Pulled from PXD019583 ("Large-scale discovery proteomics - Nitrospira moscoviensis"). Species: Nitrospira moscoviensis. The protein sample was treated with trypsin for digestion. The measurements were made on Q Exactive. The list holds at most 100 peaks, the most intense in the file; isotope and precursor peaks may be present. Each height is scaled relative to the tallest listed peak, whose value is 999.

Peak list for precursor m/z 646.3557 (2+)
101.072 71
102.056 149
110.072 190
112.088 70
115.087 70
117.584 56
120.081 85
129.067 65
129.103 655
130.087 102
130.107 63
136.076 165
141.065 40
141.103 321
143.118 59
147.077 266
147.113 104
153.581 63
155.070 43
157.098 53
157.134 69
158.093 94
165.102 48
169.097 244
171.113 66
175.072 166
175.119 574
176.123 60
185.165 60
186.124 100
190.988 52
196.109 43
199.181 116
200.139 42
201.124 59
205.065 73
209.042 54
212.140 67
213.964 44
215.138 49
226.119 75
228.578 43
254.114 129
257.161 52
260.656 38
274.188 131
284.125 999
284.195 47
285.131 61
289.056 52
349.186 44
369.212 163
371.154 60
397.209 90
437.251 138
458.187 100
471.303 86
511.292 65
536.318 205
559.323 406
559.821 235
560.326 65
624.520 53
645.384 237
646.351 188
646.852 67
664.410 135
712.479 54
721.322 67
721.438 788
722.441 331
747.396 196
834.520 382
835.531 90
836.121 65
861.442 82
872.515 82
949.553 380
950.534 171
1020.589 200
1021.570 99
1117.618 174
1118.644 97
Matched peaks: 112.088 imm R-NH3 | 136.076 imm Y | 141.103 PA-CO internal | 143.118 IG-CO internal | 147.077 a2 | 158.093 y1-NH3 | 169.097 PA internal | 171.113 IG internal | 175.072 b2 | 175.119 y1 | 176.123 y1 isotope | 186.124 GK internal | 254.114 b3-H2O | 257.161 y2-NH3 | 274.188 y2 | 284.125 PAD internal | 285.131 PAD internal isotope | 371.154 SPAD internal | 397.209 PADI internal | 437.251 y3 | 458.187 b5 | 536.318 y4 | 559.323 y10++ | 559.821 y10++ isotope | 560.326 y10++ 2nd isotope | 646.351 parent++ | 646.852 parent++ isotope | 664.410 y5 | 721.438 y6 | 722.441 y6 isotope | 834.520 y7 | 949.553 y8 | 1020.589 y9
Top hit: SSPADIGKVYVR
Estimated probability: 0.99
Other possibilities: nothing close
Modified residues: none
Elemental formula: C57H94N16O18
Monoisotopic mass: 1290.6932 Da
Cleavages seen: 10 of 11
Organism: Nitrospira moscoviensis
Precursor neutral mass: 1290.697 Da